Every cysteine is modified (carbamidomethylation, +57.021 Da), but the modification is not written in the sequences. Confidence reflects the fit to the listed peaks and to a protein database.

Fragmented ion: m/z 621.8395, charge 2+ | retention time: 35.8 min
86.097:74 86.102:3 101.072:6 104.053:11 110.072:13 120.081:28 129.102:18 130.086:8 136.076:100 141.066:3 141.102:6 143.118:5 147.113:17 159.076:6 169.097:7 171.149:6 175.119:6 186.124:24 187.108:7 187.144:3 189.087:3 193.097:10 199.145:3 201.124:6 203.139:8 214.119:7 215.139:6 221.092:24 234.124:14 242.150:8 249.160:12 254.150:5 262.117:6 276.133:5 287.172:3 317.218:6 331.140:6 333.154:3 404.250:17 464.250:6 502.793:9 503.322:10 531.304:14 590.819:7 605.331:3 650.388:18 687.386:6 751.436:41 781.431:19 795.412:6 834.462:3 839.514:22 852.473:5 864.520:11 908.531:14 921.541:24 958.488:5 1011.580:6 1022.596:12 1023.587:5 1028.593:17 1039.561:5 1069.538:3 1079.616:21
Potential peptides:
* YGTGLTFVSGLK (99%)
Modifications: none | Calculated mass: 1241.6656 Da | Error: -0.9 ppm | Explained intensity: 62% | Bond coverage: 10 of 11 | Protein: Long-chain fatty acid transport protein 2 (SLC27A2, O14975) | Organism: Homo sapiens
Fragment matches: imm(L/I) at 86.097 | imm(F) at 120.081 | y1-H2O at 129.102 | y1-NH3 at 130.086 | imm(Y) at 136.076 | internal-GT-H2O at 141.066 | y1 at 147.113 | internal-GT at 159.076 | internal-VS-H2O at 169.097 | internal-VS at 187.108 | internal-LT-CO at 187.144 | a2 at 193.097 | internal-LT at 215.139 | b2 at 221.092 | y3 at 317.218 | y4 at 404.250 | y10-H2O++ at 502.793 | y5 at 503.322 | y11-H2O++ at 531.304 | y6 at 650.388 | y7 at 751.436 | y8 at 864.520 | y9 at 921.541 | y10 at 1022.596 | y11 at 1079.616

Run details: This sample is of Homo sapiens origin. Note that fragmentation was by HCD.